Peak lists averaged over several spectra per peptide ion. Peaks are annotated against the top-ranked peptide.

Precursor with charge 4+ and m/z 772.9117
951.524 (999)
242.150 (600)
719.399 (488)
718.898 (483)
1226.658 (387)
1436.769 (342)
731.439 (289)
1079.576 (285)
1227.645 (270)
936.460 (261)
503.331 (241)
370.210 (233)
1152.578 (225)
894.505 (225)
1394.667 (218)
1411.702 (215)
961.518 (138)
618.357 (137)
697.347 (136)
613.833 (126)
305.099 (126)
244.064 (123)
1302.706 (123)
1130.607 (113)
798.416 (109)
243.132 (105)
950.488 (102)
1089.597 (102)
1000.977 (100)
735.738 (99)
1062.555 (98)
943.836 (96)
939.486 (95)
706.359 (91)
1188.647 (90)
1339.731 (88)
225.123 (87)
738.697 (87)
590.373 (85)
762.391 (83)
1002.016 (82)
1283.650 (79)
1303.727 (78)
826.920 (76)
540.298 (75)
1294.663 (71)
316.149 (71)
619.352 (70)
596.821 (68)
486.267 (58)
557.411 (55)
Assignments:
mz,ion
503.33,y4+
618.36,y5+
731.44,y6+
894.51,y7+
951.52,y8+
1079.58,y9+
540.30,y9++
1226.66,y10+
613.83,y10++
1339.73,y11+
1436.77,y12+
718.90,y12++
1130.61,y19++
1294.66,y22++
242.15,b2+
370.21,b3+
762.39,b13++
826.92,b14++
1062.56,y9-NH3+
225.12,b2-NH3+
697.35,b6-NH3+
1227.65,b21-NH3++
243.13,int(LE)
316.15,int(VDT)
486.27,int(PIFQ)
706.36,int(PIFQGY)
619.35,y5+ isotope
719.40,y12++ isotope
Potential peptides:
* LQQMNVDTRPINLEPIFQGYIDSLKR (high)
PTMs: none
Chemical formula: C137H222N38O41S
Bonds covered: 14 of 25
Stretches of unproven order: L1-Q2, N5-D7, T8-L13, S23-R26

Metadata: Source organism: Homo sapiens. Fragmented by HCD.